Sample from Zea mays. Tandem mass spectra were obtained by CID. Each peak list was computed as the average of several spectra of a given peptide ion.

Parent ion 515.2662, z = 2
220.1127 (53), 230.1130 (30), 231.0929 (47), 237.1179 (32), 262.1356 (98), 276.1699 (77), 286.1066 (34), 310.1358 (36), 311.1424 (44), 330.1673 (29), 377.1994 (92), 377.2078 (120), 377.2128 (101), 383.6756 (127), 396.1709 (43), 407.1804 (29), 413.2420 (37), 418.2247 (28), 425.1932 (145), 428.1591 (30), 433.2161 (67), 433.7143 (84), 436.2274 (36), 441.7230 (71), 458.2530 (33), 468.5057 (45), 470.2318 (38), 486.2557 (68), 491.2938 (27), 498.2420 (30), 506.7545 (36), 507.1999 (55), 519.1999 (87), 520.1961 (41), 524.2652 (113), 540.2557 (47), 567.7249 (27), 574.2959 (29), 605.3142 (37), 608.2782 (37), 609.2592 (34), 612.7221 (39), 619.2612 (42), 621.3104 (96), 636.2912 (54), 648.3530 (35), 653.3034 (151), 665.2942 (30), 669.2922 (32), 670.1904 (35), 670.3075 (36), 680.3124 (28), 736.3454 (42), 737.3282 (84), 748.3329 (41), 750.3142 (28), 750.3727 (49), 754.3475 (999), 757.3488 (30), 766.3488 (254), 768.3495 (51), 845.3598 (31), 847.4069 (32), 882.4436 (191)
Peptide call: FKTEVYDK
Certainty: confident
Molecular formula: C48H72N10O15; Bond coverage: 6 of 7; Stretches of unproven order: D7-K8
Matched peaks: 754.3475 is y_6, 882.4436 is y_7, 653.3034 is y_5, 425.1932 is y_3, 524.2652 is y_4, 377.2128 is b_3, 262.1356 is y_2, 737.3282 is y_6-NH3, 276.1699 is b_2, 441.7230 is y_7²⁺, 507.1999 is int. EVYD, 636.2912 is y_5-NH3, 750.3727 is b_6-H2O, 231.0929 is int. TE, 736.3454 is y_6-H2O, 605.3142 is b_5, 506.7545 is precursor-NH3²⁺, 458.2530 is int. KTEV, 407.1804 is y_3-H2O